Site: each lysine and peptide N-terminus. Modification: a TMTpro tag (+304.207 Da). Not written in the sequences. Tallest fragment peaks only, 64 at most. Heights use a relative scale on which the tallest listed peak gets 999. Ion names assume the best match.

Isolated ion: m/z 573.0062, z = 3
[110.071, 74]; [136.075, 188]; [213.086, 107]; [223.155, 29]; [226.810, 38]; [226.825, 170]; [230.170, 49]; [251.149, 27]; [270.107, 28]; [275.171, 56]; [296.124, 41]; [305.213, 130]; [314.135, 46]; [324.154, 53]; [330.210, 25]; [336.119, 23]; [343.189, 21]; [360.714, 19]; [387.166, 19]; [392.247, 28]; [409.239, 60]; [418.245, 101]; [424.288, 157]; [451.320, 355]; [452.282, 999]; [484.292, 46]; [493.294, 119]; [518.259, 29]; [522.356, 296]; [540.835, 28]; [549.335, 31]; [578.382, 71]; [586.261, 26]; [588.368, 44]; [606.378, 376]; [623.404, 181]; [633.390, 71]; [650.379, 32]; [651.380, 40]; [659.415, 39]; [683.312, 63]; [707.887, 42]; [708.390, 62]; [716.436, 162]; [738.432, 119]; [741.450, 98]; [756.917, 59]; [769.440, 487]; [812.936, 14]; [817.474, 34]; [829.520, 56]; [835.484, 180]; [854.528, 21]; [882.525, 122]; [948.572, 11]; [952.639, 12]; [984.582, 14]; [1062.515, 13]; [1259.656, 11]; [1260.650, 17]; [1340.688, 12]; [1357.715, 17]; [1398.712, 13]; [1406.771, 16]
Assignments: [(451.320, "y1 +K"), (522.356, "y2 +A"), (623.404, "y3 +T"), (738.432, "y4 +D"), (835.484, "y5 +P"), (418.245, "y5++"), (948.572, "y6 +L"), (392.247, "b1 +S"), (493.294, "b2 +T"), (606.378, "b3 +L"), (769.440, "b4 +Y"), (882.525, "b5 +L"), (360.714, "y4-H2O++"), (817.474, "y5-H2O"), (409.239, "y5-H2O++"), (588.368, "b3-H2O"), (578.382, "a3"), (741.450, "a4"), (854.528, "a5"), (213.086, "PD internal"), (296.124, "PDT-H2O internal"), (314.135, "PDT internal"), (136.075, "imm Y"), (305.213, "whole tag")]
Peptide: STLYLPDTAK
Posterior probability: 99%
Molecular formula: C66[13C]14H131N13[15N]4O23
Cleavages seen: 9 of 9
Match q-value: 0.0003
Observed mass: 1715.997 Da
Residues whose order the peaks leave open: none

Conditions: For digestion, trypsin was used. These spectra were measured on Orbitrap Fusion Lumos.